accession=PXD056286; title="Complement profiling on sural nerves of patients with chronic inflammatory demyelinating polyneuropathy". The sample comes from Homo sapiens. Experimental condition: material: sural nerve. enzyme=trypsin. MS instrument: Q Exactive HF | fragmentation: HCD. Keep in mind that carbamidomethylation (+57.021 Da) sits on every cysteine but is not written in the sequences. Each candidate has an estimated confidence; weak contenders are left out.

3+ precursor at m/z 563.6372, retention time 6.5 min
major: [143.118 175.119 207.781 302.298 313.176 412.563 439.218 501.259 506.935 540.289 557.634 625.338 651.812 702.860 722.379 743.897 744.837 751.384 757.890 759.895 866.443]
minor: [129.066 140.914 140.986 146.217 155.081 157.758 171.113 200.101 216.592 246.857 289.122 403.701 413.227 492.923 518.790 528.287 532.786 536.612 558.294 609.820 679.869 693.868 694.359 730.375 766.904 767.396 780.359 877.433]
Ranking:
* GLPGERGRP(+15.99)GAPGPAGAR, probability 0.70
* other, probability 0.30
Annotated peaks: 129.066 [int(GA)], 143.118 [a2], 155.081 [int(PG)], 171.113 [b2], 175.119 [y1], 200.101 [int(AGA)], 313.176 [y7++], 506.935 [y16+++], 528.287 [y6], 532.786 [b11++], 540.289 [y12++], 557.634 [precursor-H2O+++], 609.820 [b13++], 625.338 [y7], 693.868 [b15++], 702.860 [y15-NH3++], 722.379 [b16++], 751.384 [y16-NH3++], 757.890 [b17++], 759.895 [y16++], 866.443 [y10]